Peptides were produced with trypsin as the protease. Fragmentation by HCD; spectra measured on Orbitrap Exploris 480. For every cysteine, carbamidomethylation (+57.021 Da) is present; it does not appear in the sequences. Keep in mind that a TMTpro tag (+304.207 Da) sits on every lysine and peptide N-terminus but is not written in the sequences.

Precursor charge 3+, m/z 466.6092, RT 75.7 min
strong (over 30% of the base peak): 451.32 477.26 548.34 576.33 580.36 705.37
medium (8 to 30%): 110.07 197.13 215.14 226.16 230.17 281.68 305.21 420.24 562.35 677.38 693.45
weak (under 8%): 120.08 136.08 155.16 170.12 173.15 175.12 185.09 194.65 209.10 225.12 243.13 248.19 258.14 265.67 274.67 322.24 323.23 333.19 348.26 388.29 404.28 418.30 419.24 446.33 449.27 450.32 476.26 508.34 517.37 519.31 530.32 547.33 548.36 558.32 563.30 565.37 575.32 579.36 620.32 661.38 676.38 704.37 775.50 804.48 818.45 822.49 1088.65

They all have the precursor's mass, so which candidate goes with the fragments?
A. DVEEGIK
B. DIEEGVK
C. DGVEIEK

Candidate C. Matched b and y ions: 4 for A, 3 for B and 10 for C.

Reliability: 0.99
Explained peaks:
215.14  EI-CO internal
225.12  EI-H2O internal
226.16  y_1^2+
243.13  EI internal
281.68  y_2-H2O^2+
305.21  cleaved tag
420.24  b_1
449.27  a_2
451.32  y_1
477.26  b_2
548.34  a_3
558.32  b_3-H2O
562.35  y_2-H2O
576.33  b_3
580.36  y_2
677.38  a_4
693.45  y_3
705.37  b_4
804.48  y_4-H2O
818.45  b_5
822.49  y_4